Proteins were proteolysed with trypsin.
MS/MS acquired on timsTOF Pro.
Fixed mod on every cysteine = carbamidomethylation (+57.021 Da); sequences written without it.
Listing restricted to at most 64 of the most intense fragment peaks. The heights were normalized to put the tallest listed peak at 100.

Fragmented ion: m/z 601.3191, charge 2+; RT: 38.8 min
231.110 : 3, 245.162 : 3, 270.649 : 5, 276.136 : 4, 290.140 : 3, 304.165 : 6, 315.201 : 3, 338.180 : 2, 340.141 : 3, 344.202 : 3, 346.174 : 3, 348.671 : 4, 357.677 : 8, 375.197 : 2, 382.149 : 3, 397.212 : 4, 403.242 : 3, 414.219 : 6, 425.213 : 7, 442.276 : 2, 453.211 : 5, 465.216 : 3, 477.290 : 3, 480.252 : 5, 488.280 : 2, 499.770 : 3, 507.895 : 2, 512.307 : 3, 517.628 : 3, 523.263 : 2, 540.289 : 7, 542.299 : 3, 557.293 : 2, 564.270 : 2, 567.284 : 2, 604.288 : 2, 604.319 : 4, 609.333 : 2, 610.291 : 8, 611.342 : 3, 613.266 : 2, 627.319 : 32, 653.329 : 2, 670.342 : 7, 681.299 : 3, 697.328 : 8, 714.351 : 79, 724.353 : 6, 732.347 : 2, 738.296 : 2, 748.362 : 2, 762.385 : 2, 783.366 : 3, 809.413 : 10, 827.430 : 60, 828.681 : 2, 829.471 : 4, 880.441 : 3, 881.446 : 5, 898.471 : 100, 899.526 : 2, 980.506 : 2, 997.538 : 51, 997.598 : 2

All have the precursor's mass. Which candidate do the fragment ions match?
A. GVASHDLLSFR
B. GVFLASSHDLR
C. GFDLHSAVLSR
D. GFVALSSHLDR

Option D, GFVALSSHLDR. Matched b and y fragment ions: 2 for A, 7 for B, 1 for C and 11 for D.

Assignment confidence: 99%
Peaks accounted for: 898.471 -> y8, 714.351 -> y6, 827.430 -> y7, 997.538 -> y9, 627.319 -> y5, 809.413 -> y7-H2O, 357.677 -> y6++, 697.328 -> y6-NH3, 610.291 -> y5-NH3, 425.213 -> LSSH internal, 540.289 -> y4, 414.219 -> y7++, 304.165 -> b3, 453.211 -> SHLD internal, 881.446 -> y8-NH3, 348.671 -> y6-H2O++, 375.197 -> b4, 980.506 -> y9-NH3, 488.280 -> b5, 523.263 -> y4-NH3, 338.180 -> SHL internal